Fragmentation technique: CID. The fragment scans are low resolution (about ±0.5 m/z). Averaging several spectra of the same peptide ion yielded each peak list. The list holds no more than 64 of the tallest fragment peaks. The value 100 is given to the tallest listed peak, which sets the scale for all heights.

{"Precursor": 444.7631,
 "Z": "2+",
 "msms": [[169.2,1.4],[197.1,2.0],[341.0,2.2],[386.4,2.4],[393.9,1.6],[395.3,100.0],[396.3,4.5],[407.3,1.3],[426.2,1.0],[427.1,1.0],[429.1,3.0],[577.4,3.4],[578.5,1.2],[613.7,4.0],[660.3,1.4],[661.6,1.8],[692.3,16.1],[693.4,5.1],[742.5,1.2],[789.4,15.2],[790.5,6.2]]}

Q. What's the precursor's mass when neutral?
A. The value is 887.512 Da, the product of (m/z − 1.00728) and 2.

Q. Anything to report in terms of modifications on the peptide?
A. No modifications to list.

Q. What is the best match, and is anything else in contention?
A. VPDGIFLK [high]

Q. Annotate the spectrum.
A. 197.1 [b2], 386.4 [y7-H2O++], 395.3 [y7++], 407.3 [y3], 577.4 [y5], 578.5 [y5 isotope], 692.3 [y6], 693.4 [y6 isotope], 742.5 [b7], 789.4 [y7], 790.5 [y7 isotope]